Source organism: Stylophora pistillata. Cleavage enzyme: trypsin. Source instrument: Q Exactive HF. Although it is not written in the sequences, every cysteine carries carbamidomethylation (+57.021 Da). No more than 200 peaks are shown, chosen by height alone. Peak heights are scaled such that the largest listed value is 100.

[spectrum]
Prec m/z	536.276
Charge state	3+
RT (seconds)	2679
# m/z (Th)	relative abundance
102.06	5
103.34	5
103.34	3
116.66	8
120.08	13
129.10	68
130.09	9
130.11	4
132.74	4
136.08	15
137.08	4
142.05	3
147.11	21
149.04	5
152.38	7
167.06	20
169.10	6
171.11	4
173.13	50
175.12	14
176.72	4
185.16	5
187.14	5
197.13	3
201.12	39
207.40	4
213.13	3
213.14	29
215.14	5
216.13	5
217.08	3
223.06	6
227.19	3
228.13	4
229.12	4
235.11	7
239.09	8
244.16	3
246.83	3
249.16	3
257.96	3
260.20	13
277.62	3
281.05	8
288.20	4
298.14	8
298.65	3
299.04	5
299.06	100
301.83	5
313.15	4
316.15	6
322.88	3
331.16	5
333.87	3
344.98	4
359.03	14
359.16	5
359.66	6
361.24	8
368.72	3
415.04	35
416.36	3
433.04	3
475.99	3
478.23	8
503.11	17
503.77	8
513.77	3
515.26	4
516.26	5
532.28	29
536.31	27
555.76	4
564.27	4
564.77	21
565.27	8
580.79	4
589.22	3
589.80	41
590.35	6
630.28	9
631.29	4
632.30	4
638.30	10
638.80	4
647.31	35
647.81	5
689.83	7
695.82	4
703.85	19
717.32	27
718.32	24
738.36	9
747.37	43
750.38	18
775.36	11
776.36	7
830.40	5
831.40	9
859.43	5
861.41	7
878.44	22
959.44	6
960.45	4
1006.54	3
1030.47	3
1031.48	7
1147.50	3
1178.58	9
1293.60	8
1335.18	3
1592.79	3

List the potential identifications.
1. ISLDN[+0.9840]GKQCSAATLK (high)

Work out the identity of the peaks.
  129.10 y1-H2O
  173.13 a2
  747.37 y14^2+
  589.80 y11^2+
  201.12 b2
  647.31 y12^2+
  532.28 y10^2+
  878.44 y8
  147.11 y1
  703.85 y13^2+
  750.38 y7
  260.20 y2
  638.30 y12-H2O^2+
  130.09 y1-NH3
  738.36 y14-H2O^2+
  1178.58 y11
  298.14 SLD-H2O internal
  503.77 y9^2+
  1293.60 y12
  361.24 y3
  861.41 y8-NH3
  316.15 SLD internal
  590.35 y6
  331.16 SAAT internal
  647.81 y12^2+ M+1
  580.79 y11-H2O^2+
  638.80 y12-H2O^2+ M+1
  130.11 y1-H2O M+1
  1006.54 y9

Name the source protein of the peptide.
Disintegrin and metalloproteinase domain-containing protein 9 (ADAM9, A0A2B4RAW4), residues 823 to 837.

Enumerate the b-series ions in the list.
b2.

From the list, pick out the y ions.
y1, y2, y3, y6, y7, y8, y9, y10, y11, y12, y13 and y14.